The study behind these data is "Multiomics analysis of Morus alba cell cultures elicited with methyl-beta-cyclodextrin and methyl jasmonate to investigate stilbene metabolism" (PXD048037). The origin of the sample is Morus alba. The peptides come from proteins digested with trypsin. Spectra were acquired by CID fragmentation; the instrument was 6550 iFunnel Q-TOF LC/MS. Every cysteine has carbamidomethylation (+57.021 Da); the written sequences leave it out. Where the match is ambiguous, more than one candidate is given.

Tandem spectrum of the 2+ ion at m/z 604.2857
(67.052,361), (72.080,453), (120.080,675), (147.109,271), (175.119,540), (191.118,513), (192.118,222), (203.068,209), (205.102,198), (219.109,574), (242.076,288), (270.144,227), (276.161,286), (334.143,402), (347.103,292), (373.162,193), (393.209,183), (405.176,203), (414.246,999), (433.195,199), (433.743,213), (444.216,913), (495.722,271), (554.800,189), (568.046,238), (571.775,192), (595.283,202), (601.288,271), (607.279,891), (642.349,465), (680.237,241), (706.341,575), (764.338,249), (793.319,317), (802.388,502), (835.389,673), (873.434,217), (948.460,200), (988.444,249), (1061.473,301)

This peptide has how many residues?
Residue count: 11.

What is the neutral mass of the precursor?
Mass (neutral) 1206.557 Da, computed as (m/z − 1.00728) × 2.

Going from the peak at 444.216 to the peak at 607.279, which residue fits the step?
Here the gap is 163.063, a match for tyrosine (Y) with its residue mass of 163.063.

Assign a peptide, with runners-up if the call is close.
#1 DSGLEVYGPDR	0.99

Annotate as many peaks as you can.
444.22 y4+, 607.28 y5+, 835.39 y7+, 706.34 y6+, 175.12 y1+, 72.08 immonium V, 242.08 b3-H2O+, 601.29 b6+, 764.34 b7+, 203.07 b2+, 595.28 precursor-H2O++, 948.46 y8+, 373.16 b4+

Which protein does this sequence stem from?
Pyruvate dehydrogenase E1 component subunit alpha (L484_027852, W9RNK6, Morus notabilis), residues 306 to 316; the same sequence is also encoded elsewhere (other genes: 1).

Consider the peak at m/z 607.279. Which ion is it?
Ion: y5+. m/z: 607.279. Corresponds to the last 5 residues (YGPDR), charge 1+.